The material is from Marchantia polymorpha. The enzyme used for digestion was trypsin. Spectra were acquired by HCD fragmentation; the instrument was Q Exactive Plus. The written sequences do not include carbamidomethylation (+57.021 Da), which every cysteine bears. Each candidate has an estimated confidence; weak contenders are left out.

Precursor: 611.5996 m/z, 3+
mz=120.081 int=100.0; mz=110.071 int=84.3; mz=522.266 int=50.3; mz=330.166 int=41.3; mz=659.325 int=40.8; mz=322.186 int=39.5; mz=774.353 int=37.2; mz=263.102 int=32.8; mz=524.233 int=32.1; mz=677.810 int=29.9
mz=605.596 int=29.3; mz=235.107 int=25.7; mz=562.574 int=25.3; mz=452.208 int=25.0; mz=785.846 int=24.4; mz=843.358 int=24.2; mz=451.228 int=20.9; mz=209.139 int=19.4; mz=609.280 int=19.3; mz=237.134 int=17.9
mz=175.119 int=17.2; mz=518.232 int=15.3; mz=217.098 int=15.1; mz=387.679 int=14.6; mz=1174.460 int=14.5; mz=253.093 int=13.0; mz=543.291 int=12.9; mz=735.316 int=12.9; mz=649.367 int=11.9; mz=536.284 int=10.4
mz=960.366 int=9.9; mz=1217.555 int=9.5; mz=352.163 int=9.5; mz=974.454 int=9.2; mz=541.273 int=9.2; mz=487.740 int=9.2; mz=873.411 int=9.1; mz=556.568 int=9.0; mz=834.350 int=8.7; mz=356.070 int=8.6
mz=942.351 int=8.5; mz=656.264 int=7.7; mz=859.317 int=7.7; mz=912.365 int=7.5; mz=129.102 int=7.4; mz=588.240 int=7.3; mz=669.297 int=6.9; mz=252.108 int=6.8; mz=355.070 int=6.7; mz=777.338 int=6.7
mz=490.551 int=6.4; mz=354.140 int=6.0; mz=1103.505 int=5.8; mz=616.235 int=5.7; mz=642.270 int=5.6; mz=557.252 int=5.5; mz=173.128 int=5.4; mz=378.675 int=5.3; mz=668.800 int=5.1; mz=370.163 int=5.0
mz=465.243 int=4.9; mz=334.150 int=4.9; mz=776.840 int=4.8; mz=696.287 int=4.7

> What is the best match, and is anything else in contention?
FDTDHNETVDHAEFR
Estimated probability: 0.99

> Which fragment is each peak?
- 175.119: y1+
- 322.186: y2+
- 451.228: y3+
- 522.266: y4+
- 659.325: y5+
- 330.166: y5++
- 774.353: y6+
- 387.679: y6++
- 873.411: y7+
- 487.740: y8++
- 1103.505: y9+
- 1217.555: y10+
- 609.280: y10++
- 677.810: y11++
- 735.316: y12++
- 490.551: y12+++
- 785.846: y13++
- 524.233: y13+++
- 843.358: y14++
- 562.574: y14+++
- 263.102: b2+
- 616.235: b5+
- 859.317: b7+
- 960.366: b8+
- 1174.460: b10+
- 656.264: b11++
- 378.675: y6-H2O++
- 668.800: y11-H2O++
- 669.297: y11-NH3++
- 776.840: y13-H2O++
- 777.338: y13-NH3++
- 834.350: y14-H2O++
- 942.351: b8-H2O+
- 235.107: a2+
- 588.240: a5+
- 605.596: precursor-H2O+++
- 252.108: int(HN)
- 253.093: int(DH)
- 352.163: int(VDH)
- 354.140: int(TDH)
- 110.071: imm. H
- 120.081: imm. F